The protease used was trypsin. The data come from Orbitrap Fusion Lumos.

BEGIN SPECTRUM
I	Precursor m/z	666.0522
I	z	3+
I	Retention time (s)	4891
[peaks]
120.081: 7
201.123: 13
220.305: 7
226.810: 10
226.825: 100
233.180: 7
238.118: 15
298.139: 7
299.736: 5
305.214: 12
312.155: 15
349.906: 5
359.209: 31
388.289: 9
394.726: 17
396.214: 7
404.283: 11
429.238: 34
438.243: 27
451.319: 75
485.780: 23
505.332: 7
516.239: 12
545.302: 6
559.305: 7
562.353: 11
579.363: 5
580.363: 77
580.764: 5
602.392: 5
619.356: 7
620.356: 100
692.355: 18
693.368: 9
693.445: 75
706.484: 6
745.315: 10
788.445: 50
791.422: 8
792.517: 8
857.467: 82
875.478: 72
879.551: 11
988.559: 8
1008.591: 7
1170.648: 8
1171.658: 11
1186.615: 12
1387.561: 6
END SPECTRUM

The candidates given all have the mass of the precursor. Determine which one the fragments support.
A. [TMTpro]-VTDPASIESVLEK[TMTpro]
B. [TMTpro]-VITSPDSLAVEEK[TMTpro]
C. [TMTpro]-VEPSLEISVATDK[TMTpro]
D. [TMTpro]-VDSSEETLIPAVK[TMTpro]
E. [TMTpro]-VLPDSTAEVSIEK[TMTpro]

[TMTpro]-VTDPASIESVLEK[TMTpro], labeled A. Series b and y, matched ions: 12 for A, 3 for B, 2 for C, 3 for D and 7 for E.

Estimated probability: 99%
Explained peaks:
451.32	y1
580.36	y2
693.45	y3
792.52	y4
879.55	y5
1008.59	y6
404.28	b1
505.33	b2
620.36	b3
788.45	b5
875.48	b6
988.56	b7
562.35	y2-H2O
857.47	b6-H2O
1186.62	b9-H2O
201.12	int SI
305.21	whole tag